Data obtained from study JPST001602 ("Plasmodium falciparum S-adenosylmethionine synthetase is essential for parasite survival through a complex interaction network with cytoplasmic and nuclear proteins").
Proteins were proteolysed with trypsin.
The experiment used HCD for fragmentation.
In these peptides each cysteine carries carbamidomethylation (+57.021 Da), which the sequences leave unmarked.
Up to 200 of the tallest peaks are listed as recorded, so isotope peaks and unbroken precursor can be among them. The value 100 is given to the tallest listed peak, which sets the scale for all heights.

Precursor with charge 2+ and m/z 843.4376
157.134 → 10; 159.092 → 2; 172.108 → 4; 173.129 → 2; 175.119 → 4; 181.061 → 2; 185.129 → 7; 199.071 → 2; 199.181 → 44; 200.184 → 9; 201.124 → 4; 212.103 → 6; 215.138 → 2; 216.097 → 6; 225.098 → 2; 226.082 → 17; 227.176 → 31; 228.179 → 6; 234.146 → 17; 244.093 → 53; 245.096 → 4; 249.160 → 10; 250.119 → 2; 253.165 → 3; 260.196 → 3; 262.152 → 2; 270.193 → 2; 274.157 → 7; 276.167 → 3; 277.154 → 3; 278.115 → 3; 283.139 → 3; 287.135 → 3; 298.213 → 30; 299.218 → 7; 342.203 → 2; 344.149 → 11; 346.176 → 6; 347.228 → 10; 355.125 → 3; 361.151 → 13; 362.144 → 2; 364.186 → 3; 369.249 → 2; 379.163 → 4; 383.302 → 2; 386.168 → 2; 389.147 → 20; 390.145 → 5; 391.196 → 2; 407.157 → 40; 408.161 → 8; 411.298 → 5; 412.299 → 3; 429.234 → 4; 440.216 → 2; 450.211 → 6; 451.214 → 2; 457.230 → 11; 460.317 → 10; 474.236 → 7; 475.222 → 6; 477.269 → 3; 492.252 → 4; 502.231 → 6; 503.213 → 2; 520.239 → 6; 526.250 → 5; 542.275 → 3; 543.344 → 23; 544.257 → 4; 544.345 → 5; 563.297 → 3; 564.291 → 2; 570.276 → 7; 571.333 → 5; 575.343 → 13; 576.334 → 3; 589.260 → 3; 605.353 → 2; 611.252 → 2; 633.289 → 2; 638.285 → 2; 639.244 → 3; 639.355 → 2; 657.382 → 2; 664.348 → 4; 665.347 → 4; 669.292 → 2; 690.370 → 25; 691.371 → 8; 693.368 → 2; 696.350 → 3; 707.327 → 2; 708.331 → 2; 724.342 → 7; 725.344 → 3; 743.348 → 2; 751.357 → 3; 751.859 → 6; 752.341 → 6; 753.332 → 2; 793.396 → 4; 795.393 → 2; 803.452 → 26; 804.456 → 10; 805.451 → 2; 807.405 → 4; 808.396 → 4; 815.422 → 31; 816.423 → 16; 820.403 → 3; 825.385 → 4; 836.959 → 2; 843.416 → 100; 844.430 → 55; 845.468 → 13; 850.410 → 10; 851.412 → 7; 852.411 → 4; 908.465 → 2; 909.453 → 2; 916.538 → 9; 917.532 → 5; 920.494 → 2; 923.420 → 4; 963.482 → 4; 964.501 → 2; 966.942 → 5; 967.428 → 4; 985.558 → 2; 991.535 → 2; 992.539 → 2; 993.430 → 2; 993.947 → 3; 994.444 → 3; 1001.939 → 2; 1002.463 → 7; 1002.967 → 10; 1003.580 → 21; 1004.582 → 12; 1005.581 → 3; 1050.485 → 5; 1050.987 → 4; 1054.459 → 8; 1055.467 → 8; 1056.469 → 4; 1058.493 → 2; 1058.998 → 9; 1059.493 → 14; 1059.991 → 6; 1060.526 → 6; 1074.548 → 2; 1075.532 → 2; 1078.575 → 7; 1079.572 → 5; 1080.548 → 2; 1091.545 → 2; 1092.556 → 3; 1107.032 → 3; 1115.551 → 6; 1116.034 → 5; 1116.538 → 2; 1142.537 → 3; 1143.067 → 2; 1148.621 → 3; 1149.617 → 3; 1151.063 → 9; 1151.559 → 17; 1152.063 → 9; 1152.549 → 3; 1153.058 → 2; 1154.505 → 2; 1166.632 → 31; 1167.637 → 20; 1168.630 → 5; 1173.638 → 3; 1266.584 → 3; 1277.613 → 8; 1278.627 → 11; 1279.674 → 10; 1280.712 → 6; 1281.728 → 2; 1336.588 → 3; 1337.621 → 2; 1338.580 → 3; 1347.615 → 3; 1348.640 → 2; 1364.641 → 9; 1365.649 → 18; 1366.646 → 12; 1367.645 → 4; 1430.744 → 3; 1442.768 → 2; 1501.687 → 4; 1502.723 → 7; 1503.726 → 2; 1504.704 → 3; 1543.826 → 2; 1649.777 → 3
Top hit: ENYIYSILN[Deamidated]DIISK - 0.99
Formula: C77H120N16O26
Theoretical neutral mass: 1684.8560 Da
Mass error: +2.8 ppm
Share of listed intensity explained: 30%
Bonds covered: 11 of 13
Precursor neutral mass: 1684.861 Da
Residues whose order the peaks leave open: E1-N2, S13-K14
What each peak is:
a2	216.097
b2-H2O	226.082
y2	234.146
b2	244.093
b2 13C	245.096
ILN[Deamidated] internal	342.203
LN[Deamidated]D internal	344.149
IYS-H2O internal	346.176
y3	347.228
IYS internal	364.186
a3	379.163
b3-H2O	389.147
NYI internal	391.196
b3	407.157
b3 13C	408.161
SILN[Deamidated] internal	429.234
YIY internal	440.216
ILN[Deamidated]D internal	457.230
y4	460.317
IYSI internal	477.269
b4-H2O	502.231
b4-NH3	503.213
b4	520.239
y5	575.343
y6	690.370
y6 13C	691.371
y7	803.452
y7 13C	804.456
y8	916.538
y9-H2O	985.558
y9	1003.580
y9 13C	1004.582
y9 13C2	1005.581
y10-H2O	1148.621
y10-H2O 13C	1149.617
y10	1166.632
y10 13C	1167.637
y12	1442.768